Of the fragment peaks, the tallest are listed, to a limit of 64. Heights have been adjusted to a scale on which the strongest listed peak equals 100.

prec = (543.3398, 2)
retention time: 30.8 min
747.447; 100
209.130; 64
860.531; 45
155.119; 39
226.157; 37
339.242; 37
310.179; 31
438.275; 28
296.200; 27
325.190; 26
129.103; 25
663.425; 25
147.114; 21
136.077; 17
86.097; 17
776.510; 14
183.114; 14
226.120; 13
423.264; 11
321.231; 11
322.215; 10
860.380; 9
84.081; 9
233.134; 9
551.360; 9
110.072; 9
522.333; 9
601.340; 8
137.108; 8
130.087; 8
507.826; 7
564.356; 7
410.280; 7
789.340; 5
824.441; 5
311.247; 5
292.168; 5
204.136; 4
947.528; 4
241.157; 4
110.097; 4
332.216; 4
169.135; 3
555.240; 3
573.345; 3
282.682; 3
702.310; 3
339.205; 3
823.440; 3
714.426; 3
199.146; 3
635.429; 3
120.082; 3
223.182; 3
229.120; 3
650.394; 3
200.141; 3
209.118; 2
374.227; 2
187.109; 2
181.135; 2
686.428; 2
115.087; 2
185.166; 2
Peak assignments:
y1	147.114
y2	310.179
y3	423.264
y4	522.333
y5	650.394
y6	747.447
y6 2+	374.227
y7	860.531
b2	226.157
b3	339.242
b5	564.356
b5 2+	282.682
b6	663.425
b6 2+	332.216
b7	776.510
y1-H2O	129.103
y1-NH3	130.087
y2-H2O	292.168
b2-NH3	209.130
b3-H2O	321.231
b3-NH3	322.215
a3	311.247
a6	635.429
int PQ	226.120
int PQV	325.190
int LPQ	339.205
int LPQV	438.275
int PQVIY	601.340
imm. K-NH3	84.081
imm. L/I	86.097
imm. Y	136.077
Candidate peptides:
1) [Delta:H(2)C(2)]-AKLPQVIYK 80%
Observed mass: 1084.665 Da

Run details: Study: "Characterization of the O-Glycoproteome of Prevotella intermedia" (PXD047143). Taxonomy: Prevotella intermedia ATCC 25611 = DSM 20706. The digesting enzyme was trypsin. Instrument | Orbitrap Fusion Lumos.